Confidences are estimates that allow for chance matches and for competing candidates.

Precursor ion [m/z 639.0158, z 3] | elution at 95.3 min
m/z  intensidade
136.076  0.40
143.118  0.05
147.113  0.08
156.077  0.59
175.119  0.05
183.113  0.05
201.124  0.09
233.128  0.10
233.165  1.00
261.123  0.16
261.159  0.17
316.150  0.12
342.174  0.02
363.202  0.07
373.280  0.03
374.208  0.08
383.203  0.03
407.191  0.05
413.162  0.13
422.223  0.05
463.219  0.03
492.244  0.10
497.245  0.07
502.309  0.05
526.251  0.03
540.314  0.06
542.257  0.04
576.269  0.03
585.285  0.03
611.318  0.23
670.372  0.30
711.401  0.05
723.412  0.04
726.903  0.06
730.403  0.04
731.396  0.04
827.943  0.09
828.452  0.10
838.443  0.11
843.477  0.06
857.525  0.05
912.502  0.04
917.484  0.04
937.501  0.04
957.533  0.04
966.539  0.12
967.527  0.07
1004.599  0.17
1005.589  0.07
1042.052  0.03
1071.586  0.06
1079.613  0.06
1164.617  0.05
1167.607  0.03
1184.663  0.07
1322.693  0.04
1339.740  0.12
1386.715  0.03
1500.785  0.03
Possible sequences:
1. FISDIPYLKDLLNNIH	99%
Chemical formula: C90H139N21O25; Monoisotopic mass: 1914.0251 Da; Bonds covered: 10 of 15; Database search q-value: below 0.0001; Protein match: LINE-1 type transposase domain-containing protein 1 (L1td1, Q587J6); Residues: 767-782; Measured neutral mass: 1914.026 Da; Residues whose order the peaks leave open: F1-I2, S3-D4, P6-Y7, N14-I15
Peak labels: a2 at 233.165 | y1 at 156.077 | Imm-Y at 136.076 | y11++ at 670.372 | b2 at 261.159 | PY internal at 261.123 | y8 at 966.539 | y11 at 1339.740 | ISD internal at 316.150 | y7 at 838.443 | y14++ isotope at 828.452 | PY-CO internal at 233.128 | y14++ at 827.943 | IS internal at 201.124 | IPY internal at 374.208 | y4 at 497.245 | y12++ at 726.903 | y9++ at 540.314 | y9 at 1079.613 | IS-H2O internal at 183.113 | y6 at 723.412 | y11-NH3 at 1322.693 | b4 at 463.219 | y3 at 383.203 | LNN internal at 342.174

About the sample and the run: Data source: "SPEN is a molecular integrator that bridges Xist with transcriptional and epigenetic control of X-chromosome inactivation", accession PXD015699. Derived from Mus musculus. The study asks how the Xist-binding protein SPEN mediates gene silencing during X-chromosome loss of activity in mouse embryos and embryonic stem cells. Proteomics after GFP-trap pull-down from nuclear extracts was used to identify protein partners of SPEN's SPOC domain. Recorded for this sample: material: nuclear extract; extract: GFP-trap immunoprecipitate. Protein digestion was performed with trypsin. Peptides were fragmented with HCD and the spectra were recorded on Q Exactive HF-X.